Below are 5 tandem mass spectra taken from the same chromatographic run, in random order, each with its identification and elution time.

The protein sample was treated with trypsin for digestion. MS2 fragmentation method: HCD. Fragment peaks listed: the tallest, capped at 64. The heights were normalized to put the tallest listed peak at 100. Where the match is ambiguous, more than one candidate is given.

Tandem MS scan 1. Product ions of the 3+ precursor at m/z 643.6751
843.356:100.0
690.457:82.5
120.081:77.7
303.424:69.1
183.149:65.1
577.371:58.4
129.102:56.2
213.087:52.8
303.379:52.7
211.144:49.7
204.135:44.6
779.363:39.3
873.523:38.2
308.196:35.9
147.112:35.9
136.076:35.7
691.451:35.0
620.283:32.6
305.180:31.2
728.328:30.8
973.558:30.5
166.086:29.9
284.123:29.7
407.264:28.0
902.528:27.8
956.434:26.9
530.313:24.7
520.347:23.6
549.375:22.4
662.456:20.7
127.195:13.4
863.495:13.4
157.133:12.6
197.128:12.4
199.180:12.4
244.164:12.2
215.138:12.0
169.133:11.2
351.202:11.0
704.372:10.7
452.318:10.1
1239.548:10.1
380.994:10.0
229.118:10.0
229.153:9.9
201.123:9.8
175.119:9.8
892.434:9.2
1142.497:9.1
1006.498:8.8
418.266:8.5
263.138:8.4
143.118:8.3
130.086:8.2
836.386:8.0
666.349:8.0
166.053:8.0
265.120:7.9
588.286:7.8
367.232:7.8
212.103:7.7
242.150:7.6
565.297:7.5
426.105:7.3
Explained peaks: 129.10 y1-H2O; 130.09 y1-NH3; 147.11 y1; 183.15 a2; 197.13 internal-LT-H2O; 201.12 y4-NH3++; 204.14 y2; 211.14 b2; 213.09 internal-PD; 215.14 internal-LT; 229.12 internal-LD; 284.12 internal-PDA; 305.18 y3; 308.20 b3; 367.23 internal-PLVG; 407.26 internal-PPLV; 418.27 y4; 520.35 b5; 549.38 a6; 565.30 y5; 577.37 b6; 620.28 y11++; 662.46 a7; 690.46 b7; 728.33 y6; 843.36 y7; 902.53 b9; 956.43 y8; 973.56 b10; 1142.50 y10; 1239.55 y11
First choice: LPPLVGLPDALDM[Dioxidation]M[Oxidation]LTGK 90%
Eluted at 74.8 min

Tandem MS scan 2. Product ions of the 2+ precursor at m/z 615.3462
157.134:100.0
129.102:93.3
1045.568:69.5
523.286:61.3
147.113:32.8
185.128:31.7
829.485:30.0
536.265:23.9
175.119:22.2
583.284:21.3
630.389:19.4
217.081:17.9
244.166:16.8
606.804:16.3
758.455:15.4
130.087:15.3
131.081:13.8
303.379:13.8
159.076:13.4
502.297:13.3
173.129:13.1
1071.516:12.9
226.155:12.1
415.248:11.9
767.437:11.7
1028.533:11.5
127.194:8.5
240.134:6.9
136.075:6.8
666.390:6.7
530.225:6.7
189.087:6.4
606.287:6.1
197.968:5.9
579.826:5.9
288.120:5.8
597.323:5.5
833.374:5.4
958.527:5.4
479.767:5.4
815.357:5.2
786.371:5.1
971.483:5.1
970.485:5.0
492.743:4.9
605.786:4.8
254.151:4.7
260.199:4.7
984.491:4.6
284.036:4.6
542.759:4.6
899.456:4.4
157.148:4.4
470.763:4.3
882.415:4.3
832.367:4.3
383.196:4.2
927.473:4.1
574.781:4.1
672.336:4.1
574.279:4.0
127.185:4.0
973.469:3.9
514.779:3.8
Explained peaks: 129.10 y1-H2O; 130.09 y1-NH3; 147.11 y1; 157.13 a2; 185.13 b2; 189.09 internal-SE-CO; 217.08 internal-SE; 244.17 a3; 254.15 b3-H2O; 260.20 y2; 288.12 internal-SEA; 383.20 b4-H2O; 415.25 y7++; 470.76 y8-H2O++; 479.77 y8++; 502.30 y4; 514.78 y9-NH3++; 523.29 y9++; 579.83 y10++; 583.28 b6-NH3; 630.39 y5; 758.46 y6; 829.49 y7; 958.53 y8; 970.49 b9; 971.48 b9 isotope; 1028.53 y9-NH3; 1045.57 y9
First choice: AISEAQKQNLK 99%
Eluted at 3.6 min

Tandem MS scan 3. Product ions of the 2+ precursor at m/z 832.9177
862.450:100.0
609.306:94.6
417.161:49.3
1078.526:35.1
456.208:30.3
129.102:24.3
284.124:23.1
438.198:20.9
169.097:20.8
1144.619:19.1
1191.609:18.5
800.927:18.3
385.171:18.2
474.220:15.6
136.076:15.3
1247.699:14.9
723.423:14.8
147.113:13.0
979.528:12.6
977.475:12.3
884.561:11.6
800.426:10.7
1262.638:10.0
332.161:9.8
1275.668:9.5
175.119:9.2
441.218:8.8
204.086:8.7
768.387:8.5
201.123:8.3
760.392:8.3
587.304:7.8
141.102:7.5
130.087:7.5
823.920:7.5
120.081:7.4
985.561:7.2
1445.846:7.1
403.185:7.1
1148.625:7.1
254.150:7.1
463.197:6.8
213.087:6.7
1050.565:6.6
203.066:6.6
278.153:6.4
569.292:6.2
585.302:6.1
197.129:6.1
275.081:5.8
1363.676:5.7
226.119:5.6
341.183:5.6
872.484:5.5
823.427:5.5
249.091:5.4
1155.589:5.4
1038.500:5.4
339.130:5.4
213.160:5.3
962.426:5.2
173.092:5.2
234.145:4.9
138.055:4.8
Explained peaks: 129.10 y1-H2O; 130.09 y1-NH3; 136.08 immonium Y; 141.10 internal-PA-CO; 147.11 y1; 169.10 internal-PA; 173.09 internal-TA; 197.13 internal-VP; 201.12 internal-VT; 203.07 b2; 213.09 internal-DP; 254.15 internal-PGV; 278.15 y2; 284.12 b3-H2O; 332.16 internal-PAY; 385.17 b4-H2O; 403.19 b4; 441.22 y3; 456.21 b5-H2O; 474.22 b5; 569.29 b6-H2O; 585.30 internal-PGVPAY; 587.30 b6; 609.31 y5; 862.45 y8; 977.48 y9; 1078.53 y10; 1191.61 y11; 1262.64 y12
First choice: DSVTAITDPGVPAYMK 99%
Eluted at 58.5 min

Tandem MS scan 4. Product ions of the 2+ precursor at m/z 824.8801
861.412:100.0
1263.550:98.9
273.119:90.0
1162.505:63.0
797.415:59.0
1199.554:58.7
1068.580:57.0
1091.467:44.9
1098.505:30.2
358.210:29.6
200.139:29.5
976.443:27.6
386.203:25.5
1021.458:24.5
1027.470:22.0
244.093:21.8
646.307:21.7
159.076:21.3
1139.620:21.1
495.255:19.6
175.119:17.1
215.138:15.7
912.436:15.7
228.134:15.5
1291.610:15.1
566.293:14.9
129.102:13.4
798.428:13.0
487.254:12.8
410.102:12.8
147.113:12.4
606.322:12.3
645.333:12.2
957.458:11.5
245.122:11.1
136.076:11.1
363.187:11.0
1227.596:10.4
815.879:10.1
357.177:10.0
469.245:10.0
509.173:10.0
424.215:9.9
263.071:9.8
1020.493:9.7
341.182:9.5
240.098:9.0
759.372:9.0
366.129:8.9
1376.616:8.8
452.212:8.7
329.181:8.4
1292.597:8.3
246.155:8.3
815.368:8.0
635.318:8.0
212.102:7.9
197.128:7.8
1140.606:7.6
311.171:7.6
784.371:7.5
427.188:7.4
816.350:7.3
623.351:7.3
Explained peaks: 159.08 b2; 175.12 y1; 197.13 internal-IT-H2O; 200.14 internal-NI-CO; 215.14 internal-IT; 228.13 internal-NI; 245.12 a3; 246.16 y2; 273.12 b3; 311.17 internal-NIT-H2O; 329.18 internal-NIT; 358.21 a4; 386.20 b4; 469.25 b5-H2O; 487.25 b5; 635.32 y5; 797.42 y7-CH4SO; 815.88 prec-H2O++; 861.41 y7; 912.44 y8-CH4SO; 976.44 y8; 1027.47 y9-CH4SO; 1091.47 y9; 1098.51 y10-CH4SO; 1162.51 y10; 1199.55 y11-CH4SO; 1263.55 y11
First choice: SANITADDPEEM[Oxidation]IAR 99%
Eluted at 37.9 min

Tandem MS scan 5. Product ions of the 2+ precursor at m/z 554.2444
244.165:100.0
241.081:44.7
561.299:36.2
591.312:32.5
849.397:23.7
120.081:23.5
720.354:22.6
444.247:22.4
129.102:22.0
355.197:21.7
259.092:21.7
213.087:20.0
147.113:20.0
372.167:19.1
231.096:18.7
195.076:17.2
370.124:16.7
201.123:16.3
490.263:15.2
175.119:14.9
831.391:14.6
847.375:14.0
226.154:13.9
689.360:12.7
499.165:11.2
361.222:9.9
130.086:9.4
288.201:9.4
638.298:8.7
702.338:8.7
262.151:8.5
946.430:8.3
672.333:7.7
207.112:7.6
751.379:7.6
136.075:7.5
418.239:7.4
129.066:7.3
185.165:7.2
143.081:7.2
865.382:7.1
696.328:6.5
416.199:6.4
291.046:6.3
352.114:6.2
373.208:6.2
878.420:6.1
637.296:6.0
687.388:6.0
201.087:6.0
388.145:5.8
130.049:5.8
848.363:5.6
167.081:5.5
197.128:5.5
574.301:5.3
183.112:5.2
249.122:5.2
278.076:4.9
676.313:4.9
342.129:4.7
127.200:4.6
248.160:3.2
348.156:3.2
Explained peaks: 120.08 immonium F; 129.10 y1-H2O; 130.09 y1-NH3; 147.11 y1; 201.09 internal-AE; 226.15 y2-H2O; 231.10 a2; 241.08 b2-H2O; 244.17 y2; 259.09 b2; 348.16 internal-EFA; 355.20 y3-H2O; 370.12 b3-H2O; 373.21 y3; 416.20 y7-H2O++; 444.25 y4; 499.17 b4-H2O; 591.31 y5; 702.34 y6-H2O; 720.35 y6; 831.39 y7-H2O; 849.40 y7
First choice: EEEEFAEPK 99%
Eluted at 14.3 min